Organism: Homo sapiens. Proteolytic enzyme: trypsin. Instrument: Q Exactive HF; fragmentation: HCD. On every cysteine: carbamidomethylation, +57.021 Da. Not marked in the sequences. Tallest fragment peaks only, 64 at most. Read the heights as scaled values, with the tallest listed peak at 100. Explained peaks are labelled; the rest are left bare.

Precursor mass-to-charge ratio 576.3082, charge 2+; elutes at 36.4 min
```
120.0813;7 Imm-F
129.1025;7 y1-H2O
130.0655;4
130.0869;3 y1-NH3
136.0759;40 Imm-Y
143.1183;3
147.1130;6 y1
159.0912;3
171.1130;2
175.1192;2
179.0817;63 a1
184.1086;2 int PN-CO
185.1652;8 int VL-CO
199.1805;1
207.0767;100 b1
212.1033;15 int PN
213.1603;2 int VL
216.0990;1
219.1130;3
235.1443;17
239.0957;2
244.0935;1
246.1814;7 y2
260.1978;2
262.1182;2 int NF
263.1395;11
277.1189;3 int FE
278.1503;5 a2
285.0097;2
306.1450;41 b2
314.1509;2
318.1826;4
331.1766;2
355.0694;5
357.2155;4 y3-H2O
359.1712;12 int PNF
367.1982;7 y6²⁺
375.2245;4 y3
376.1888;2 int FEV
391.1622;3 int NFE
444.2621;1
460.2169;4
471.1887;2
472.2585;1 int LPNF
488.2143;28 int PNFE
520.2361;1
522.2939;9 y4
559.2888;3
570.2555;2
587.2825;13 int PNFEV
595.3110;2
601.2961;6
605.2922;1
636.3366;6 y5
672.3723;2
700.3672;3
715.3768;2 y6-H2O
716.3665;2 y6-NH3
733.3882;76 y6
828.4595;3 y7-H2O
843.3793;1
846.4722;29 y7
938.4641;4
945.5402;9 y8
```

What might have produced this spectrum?
[+43.0058]-YVLPNFEVK
How sure: 90%

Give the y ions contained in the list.
y1, y2, y3, y4, y5, y6, y7 and y8.

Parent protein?
Complement C4-A (C4A, P0C0L4), residues 236 to 244; number of other genes with the same peptide: 1.

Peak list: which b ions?
b1 and b2.